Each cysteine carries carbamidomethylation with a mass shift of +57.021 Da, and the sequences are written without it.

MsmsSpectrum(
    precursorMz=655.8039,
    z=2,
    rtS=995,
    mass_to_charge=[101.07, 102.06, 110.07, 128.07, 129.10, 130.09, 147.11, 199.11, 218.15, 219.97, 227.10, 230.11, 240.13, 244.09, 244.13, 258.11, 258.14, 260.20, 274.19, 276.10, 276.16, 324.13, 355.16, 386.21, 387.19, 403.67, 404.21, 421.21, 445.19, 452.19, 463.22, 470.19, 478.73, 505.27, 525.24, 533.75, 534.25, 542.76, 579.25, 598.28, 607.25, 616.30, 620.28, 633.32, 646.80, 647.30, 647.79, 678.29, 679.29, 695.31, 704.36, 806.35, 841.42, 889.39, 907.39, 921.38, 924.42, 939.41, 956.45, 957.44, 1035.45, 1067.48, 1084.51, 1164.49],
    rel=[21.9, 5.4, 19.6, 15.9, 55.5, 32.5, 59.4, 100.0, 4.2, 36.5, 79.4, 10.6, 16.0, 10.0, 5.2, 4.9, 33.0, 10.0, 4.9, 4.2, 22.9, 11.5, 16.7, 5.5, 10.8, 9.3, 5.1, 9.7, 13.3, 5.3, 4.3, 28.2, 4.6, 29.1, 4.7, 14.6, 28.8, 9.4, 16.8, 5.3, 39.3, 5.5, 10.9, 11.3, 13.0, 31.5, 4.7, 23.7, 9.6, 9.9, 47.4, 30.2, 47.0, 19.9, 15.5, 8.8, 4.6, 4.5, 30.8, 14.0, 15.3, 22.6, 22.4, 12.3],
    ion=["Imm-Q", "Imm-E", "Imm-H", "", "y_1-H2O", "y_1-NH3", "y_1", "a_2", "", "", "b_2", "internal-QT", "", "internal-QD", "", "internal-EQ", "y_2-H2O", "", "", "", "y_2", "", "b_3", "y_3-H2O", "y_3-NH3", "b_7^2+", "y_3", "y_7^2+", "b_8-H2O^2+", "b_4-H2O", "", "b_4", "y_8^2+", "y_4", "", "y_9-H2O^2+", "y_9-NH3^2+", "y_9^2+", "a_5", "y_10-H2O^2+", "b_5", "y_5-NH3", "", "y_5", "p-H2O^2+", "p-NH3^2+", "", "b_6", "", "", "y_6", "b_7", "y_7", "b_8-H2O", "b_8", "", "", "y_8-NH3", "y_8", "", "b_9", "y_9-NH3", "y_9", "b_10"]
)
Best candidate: (+26)-AEQDHAQTQEK, 0.80 / other, 0.20

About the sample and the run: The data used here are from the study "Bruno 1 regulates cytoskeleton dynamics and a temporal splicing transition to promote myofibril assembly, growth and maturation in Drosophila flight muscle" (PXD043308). Source organism: Drosophila melanogaster. The sample: material: flight muscle. The sample was digested using trypsin. Measured on Q Exactive HF (HCD).